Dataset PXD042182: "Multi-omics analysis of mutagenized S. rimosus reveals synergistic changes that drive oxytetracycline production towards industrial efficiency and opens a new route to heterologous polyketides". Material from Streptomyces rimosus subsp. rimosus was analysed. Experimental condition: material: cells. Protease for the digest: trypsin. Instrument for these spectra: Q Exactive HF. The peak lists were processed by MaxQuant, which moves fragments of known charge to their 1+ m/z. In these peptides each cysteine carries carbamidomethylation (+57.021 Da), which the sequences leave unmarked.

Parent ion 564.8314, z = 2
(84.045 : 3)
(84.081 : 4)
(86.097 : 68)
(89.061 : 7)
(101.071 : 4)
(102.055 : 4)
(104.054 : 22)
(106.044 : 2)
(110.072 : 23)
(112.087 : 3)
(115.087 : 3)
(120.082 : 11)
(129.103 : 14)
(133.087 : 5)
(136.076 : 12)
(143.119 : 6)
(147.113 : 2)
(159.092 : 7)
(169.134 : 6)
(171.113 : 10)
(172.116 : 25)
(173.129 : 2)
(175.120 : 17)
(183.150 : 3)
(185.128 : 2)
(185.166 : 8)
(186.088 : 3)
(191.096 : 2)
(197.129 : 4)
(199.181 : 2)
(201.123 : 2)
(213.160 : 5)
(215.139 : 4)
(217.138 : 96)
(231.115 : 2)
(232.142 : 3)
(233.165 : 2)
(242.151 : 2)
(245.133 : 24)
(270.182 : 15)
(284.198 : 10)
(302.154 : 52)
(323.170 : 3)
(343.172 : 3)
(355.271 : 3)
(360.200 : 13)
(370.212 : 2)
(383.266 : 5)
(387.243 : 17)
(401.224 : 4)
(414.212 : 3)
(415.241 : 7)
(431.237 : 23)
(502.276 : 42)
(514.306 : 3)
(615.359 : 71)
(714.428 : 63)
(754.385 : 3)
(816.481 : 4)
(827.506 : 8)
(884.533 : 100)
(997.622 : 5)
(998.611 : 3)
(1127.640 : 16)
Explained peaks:
| m/z | ion |
|---|---|
| 175.120 | y1 |
| 232.142 | y2 |
| 360.200 | y4 |
| 431.237 | y5 |
| 502.276 | y6 |
| 615.359 | y7 |
| 714.428 | y8 |
| 827.506 | y9 |
| 884.533 | y10 |
| 997.622 | y11 |
| 245.133 | b2 |
| 302.154 | b3 |
| 415.241 | b4 |
| 514.306 | b5 |
| 343.172 | y4-NH3 |
| 414.212 | y5-NH3 |
| 217.138 | a2 |
| 387.243 | a4 |
| 143.119 | IG-CO internal |
| 171.113 | IG internal |
| 185.128 | LA internal |
| 185.166 | LV-CO internal |
| 186.088 | GAG internal |
| 213.160 | LV internal |
| 270.182 | GLV internal |
| 284.198 | IGL internal |
| 383.266 | IGLV internal |
| 86.097 | imm(L/I) |
| 104.054 | imm(M) |
| 112.087 | imm(R-NH3) |
Candidate sequences:
* MIGLVLAAGAGR (99%)
Modified residues: none; Share of listed intensity explained: 78%; Backbone bonds with an ion: 10 of 11; From protein: Bifunctional IPC transferase and DIPP synthase (spsI2, A0ABY3YVY7)